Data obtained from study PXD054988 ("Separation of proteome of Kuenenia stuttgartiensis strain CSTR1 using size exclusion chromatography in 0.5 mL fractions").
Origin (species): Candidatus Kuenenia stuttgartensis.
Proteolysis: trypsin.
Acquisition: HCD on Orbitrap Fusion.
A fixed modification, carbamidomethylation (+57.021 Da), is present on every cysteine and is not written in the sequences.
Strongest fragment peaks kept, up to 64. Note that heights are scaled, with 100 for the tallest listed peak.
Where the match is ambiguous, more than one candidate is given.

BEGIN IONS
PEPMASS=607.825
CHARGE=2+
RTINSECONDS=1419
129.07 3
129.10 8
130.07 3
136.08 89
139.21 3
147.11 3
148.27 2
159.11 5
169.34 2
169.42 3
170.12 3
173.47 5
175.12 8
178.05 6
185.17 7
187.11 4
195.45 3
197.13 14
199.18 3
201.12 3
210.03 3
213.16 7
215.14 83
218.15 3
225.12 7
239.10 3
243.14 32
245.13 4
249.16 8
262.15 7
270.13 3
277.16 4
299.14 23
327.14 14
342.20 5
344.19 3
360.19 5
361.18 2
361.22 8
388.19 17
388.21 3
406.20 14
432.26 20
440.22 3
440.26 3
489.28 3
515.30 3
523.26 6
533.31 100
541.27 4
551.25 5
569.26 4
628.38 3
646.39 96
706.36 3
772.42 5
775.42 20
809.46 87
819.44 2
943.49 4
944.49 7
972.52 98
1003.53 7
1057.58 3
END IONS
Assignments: 533.31: y5, 972.52: y8, 646.39: y6, 136.08: immonium Y, 809.46: y7, 215.14: a2, 243.14: b2, 299.14: internal YY-CO, 432.26: y4, 388.19: b3-H2O, 327.14: internal YY, 406.20: b3, 361.22: y3, 175.12: y1, 249.16: internal IY-CO, 225.12: b2-H2O, 262.15: y2, 551.25: b4-H2O, 159.11: internal VS-CO, 187.11: internal VS, 245.13: y2-NH3, 541.27: a4, 569.26: b4, 277.16: internal IY, 440.22: internal IYY, 515.30: y5-H2O, 344.19: y3-NH3, 628.38: y6-H2O
Best hit: EIYYITAVSR
Assignment confidence: 0.99
Calculated monoisotopic mass: 1213.6343 Da
Matched intensity: 82%
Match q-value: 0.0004
From protein: Chaperone protein HtpG (HtpG, Q1PZN3)
Residues the ladder does not order: E1-I2